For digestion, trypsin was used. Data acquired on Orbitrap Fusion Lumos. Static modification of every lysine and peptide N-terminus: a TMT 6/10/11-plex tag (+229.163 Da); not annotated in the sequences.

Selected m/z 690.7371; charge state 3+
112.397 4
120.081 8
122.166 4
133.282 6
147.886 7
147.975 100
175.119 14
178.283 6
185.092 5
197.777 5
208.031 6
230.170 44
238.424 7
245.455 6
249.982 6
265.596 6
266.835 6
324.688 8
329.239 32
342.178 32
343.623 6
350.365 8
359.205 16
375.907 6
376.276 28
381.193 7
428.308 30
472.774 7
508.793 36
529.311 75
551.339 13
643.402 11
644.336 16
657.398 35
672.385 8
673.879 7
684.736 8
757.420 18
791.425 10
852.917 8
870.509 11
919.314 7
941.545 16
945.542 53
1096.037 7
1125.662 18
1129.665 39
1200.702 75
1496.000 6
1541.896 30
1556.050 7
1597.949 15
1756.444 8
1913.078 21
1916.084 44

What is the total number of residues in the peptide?
It has 15 residues.

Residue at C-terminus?
The residue is arginine (R).

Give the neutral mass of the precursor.
Evaluating 3 × (m/z − 1.00728) gives 2069.189 Da.

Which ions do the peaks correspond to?
175.119 (y1), 359.205 (y3), 529.311 (y5), 644.336 (y6), 757.420 (y7), 870.509 (y8), 941.545 (y9), 1125.662 (y11), 1597.949 (y13), 945.542 (b4), 508.793 (b5^2), 1129.665 (b6), 1200.702 (b7), 657.398 (b8^2), 1541.896 (b10), 342.178 (y3-17), 684.736 (prec-18^3), 185.092 (int. PS), 230.170 (intact tag)

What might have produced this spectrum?
QDKDAIAILDGIPSR (99%)

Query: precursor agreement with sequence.
The error is +0.4 ppm relative to the theoretical m/z of 690.7368.

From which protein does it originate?
Anaphase-promoting complex subunit 7 (ANAPC7, A0A8C0T6K5), residues 150 to 164.